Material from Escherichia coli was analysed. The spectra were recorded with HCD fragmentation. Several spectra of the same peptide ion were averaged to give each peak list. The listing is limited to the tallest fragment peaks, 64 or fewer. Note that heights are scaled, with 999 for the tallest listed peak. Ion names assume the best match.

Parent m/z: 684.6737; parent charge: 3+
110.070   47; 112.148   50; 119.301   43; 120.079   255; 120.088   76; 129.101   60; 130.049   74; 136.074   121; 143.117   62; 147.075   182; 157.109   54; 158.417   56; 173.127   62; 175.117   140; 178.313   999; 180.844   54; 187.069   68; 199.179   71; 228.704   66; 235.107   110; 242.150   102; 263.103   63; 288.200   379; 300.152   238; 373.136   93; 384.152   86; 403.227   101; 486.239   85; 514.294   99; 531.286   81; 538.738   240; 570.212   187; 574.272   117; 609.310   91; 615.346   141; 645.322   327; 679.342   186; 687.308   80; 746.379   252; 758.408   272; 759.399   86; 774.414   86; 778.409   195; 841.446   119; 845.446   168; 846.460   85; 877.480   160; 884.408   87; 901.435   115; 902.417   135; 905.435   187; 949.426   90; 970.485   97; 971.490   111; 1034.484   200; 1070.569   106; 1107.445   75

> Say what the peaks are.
{"175.117": "y_1 +R", "288.200": "y_2 +L", "403.227": "y_3 +D", "531.286": "y_4 +Q", "645.322": "y_5 +N", "758.408": "y_6 +L", "905.435": "y_7 +M[Oxidation]", "1034.484": "y_8 +E", "157.109": "y_1-H2O", "841.446": "y_7-CH4SO", "970.485": "y_8-CH4SO", "687.308": "b_6-H2O", "901.435": "b_8-H2O", "902.417": "b_8-NH3", "120.079": "immonium F", "759.399": "y_6 isotope", "971.490": "y_8-CH4SO isotope"}

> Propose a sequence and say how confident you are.
QDFLNSLTVEM[Oxidation]LNQDLR
Reliability: very high, 99%

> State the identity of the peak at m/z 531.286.
m/z 531.286 is due to y_4, that is, the last 4 residues (QDLR), charge 1+.